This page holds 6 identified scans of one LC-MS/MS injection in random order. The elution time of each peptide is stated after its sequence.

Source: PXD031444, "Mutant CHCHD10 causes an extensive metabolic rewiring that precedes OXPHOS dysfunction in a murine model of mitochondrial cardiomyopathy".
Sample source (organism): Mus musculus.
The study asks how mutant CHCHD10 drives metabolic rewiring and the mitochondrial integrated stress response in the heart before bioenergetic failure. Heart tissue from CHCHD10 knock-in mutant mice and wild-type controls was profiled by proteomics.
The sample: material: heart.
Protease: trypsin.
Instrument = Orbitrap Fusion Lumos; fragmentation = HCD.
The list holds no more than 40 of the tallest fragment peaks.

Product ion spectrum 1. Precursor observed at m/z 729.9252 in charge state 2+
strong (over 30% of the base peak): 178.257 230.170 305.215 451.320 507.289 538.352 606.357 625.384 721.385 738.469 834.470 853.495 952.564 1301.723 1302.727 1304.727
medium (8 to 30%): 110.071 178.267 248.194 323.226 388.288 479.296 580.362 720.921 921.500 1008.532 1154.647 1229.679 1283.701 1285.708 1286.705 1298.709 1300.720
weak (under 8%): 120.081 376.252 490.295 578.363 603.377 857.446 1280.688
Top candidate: [TMTpro]-W[Oxidation]VDLSSK[TMTpro] - strong
Ion assignments: [(721.39, "b3"), (507.29, "b1"), (738.47, "y4"), (451.32, "y1"), (625.38, "y3"), (305.22, "intact tag"), (538.35, "y2"), (834.47, "b4"), (853.50, "y5"), (606.36, "b2"), (952.56, "y6"), (921.50, "b5"), (479.30, "a1"), (1008.53, "b6"), (720.92, "parent-H2O++"), (578.36, "a2")]
tR = 55.8 min

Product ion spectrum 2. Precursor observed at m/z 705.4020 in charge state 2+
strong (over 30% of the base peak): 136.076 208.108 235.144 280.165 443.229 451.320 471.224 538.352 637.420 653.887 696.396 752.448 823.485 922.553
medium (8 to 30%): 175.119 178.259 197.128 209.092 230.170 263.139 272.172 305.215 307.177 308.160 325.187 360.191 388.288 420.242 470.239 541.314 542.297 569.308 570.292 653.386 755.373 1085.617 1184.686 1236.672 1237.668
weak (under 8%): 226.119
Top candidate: QPVYVADVSK[TMTpro] - very strong
Ion assignments: [(823.49, "y5"), (538.35, "y2"), (136.08, "Y immonium"), (696.40, "parent-H2O++"), (752.45, "y4"), (637.42, "y3"), (471.22, "b4-NH3"), (451.32, "y1"), (208.11, "b2-H2O"), (235.14, "VY-CO internal"), (922.55, "y6"), (755.37, "b7-H2O"), (308.16, "b3-NH3"), (325.19, "b3"), (263.14, "VY internal"), (470.24, "b4-H2O"), (1085.62, "y7"), (305.22, "intact tag"), (570.29, "b5-NH3"), (307.18, "b3-H2O"), (1184.69, "y8"), (569.31, "b5-H2O"), (209.09, "b2-NH3"), (360.19, "PVY internal"), (197.13, "PV internal"), (226.12, "b2")]
tR = 38.0 min

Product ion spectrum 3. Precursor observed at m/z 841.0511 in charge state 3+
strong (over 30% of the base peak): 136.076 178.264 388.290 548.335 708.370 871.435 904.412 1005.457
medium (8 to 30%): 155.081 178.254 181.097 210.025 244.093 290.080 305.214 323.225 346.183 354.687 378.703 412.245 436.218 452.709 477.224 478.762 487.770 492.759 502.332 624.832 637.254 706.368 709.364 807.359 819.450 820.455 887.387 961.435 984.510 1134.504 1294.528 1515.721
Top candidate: YC[Carbamidomethyl]K[TMTpro]DINEC[Carbamidomethyl]ETPGIC[Carbamidomethyl]MNGR - very strong
Ion assignments: [(904.41, "y8"), (136.08, "Y immonium"), (708.37, "C[Carbamidomethyl]K[TMTpro]D internal"), (871.44, "b4"), (548.34, "K[TMTpro]D internal"), (1005.46, "y9"), (807.36, "y7"), (305.21, "intact tag"), (637.25, "y5"), (436.22, "b4++"), (1134.50, "y10"), (244.09, "NE internal"), (452.71, "y8++"), (1294.53, "y11"), (984.51, "b5"), (290.08, "EC[Carbamidomethyl] internal"), (887.39, "y8-NH3"), (477.22, "y4"), (346.18, "y3"), (492.76, "b5++"), (155.08, "PG internal"), (378.70, "b3++")]
tR = 37.9 min

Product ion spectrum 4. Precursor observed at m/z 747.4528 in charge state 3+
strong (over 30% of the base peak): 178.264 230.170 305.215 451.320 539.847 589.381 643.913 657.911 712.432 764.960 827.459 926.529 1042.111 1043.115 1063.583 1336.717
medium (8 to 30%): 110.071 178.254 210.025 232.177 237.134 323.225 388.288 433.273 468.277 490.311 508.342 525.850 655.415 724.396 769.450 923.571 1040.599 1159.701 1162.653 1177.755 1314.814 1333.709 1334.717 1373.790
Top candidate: [TMTpro]-QNK[TMTpro]VVHVN[Deamidated]GFGK[TMTpro] - very strong
Ion assignments: [(657.91, "b6++"), (712.43, "y4"), (827.46, "y5"), (589.38, "b5++"), (539.85, "b4++"), (451.32, "y1"), (764.96, "b8++"), (1063.58, "y7"), (305.22, "intact tag"), (926.53, "y6"), (508.34, "y2"), (1162.65, "y8"), (1177.76, "b5"), (433.27, "b1"), (490.31, "b3++"), (1314.81, "b6"), (237.13, "VH internal"), (655.42, "y3"), (110.07, "H immonium")]
tR = 41.5 min

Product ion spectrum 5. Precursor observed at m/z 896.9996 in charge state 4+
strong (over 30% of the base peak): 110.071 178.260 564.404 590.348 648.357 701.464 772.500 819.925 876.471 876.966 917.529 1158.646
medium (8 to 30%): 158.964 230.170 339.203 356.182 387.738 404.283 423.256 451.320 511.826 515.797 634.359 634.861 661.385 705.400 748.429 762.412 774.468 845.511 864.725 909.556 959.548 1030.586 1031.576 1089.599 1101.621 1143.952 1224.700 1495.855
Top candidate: [TMTpro]-VADALANAAGHLDDLPGALSALSDLHAHK[TMTpro]L - very strong
Ion assignments: [(819.93, "b14++"), (876.97, "b15++ M+1"), (110.07, "H immonium"), (917.53, "y15++"), (701.46, "y3"), (876.47, "b15++"), (564.40, "y2"), (772.50, "y4"), (590.35, "b3"), (648.36, "b11++"), (1158.65, "b10"), (661.39, "b4"), (404.28, "b1"), (909.56, "y5"), (774.47, "b5"), (1101.62, "b9"), (1030.59, "b8"), (762.41, "b13++"), (1224.70, "y8"), (959.55, "b7"), (511.83, "y6++"), (748.43, "y11++"), (1495.86, "y11"), (1031.58, "y17++"), (845.51, "b6"), (339.20, "LPGA internal")]
tR = 113.1 min

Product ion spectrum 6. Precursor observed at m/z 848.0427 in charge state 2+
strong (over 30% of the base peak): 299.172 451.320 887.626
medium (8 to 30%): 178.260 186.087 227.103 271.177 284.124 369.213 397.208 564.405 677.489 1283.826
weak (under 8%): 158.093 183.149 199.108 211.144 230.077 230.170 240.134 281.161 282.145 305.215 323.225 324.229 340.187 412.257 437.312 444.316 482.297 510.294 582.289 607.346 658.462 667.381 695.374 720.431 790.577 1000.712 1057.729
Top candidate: NALLPEGIPLLLK[TMTpro] - very strong
Ion assignments: [(887.63, "y5"), (299.17, "b3"), (451.32, "y1"), (284.12, "PEG internal"), (1283.83, "y9"), (564.41, "y2"), (186.09, "b2"), (677.49, "y3"), (397.21, "LPEG internal"), (227.10, "PE internal"), (271.18, "a3"), (324.23, "LLP internal"), (211.14, "LP internal"), (158.09, "a2"), (281.16, "b3-H2O"), (695.37, "b7"), (282.15, "b3-NH3"), (412.26, "b4"), (790.58, "y4"), (199.11, "PE-CO internal"), (1057.73, "y7"), (305.22, "intact tag"), (607.35, "PEGIPL internal"), (183.15, "LP-CO internal"), (1000.71, "y6"), (667.38, "a7"), (437.31, "IPLL internal"), (340.19, "LPE internal")]
tR = 104.7 min